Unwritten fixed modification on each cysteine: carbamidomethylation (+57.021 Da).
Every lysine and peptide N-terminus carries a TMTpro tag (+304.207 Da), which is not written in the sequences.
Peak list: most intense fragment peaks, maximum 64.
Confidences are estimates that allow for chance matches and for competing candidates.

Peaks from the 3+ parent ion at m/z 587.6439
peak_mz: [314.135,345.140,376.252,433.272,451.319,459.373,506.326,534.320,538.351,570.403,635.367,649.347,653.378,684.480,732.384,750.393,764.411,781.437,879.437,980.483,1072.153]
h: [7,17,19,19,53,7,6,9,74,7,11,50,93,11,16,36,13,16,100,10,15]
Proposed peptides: {"QTDTETQDSK": "secure"}
Modified residues: only the fixed ones | Calculated mass: 1759.9085 Da | Bonds covered: 9 of 9 | From protein: Lipopolysaccharide-responsive and beige-like anchor protein (LRBA, P50851) | Protein's organism: Homo sapiens | Order not shown by the fragments: none
Marked peaks: b5 = 879.44 | y3 = 653.38 | y2 = 538.35 | y1 = 451.32 | b3 = 649.35 | b4 = 750.39 | b1 = 433.27 | int. TQD = 345.14 | b4-H2O = 732.38 | y4 = 781.44 | y4-NH3 = 764.41 | y3-H2O = 635.37 | b6 = 980.48 | b2 = 534.32 | a2 = 506.33

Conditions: The sample originates from Homo sapiens. Experimental condition: run type: fraction series; extract: whole proteome (no phospho-enrichment); tmt channels: vehicle (DMSO) or ALK inhibitor (AL1), monoculture or coculture with fibroblasts, 4 replicates each; fraction: 05. The sample was digested using trypsin. Run on Q Exactive.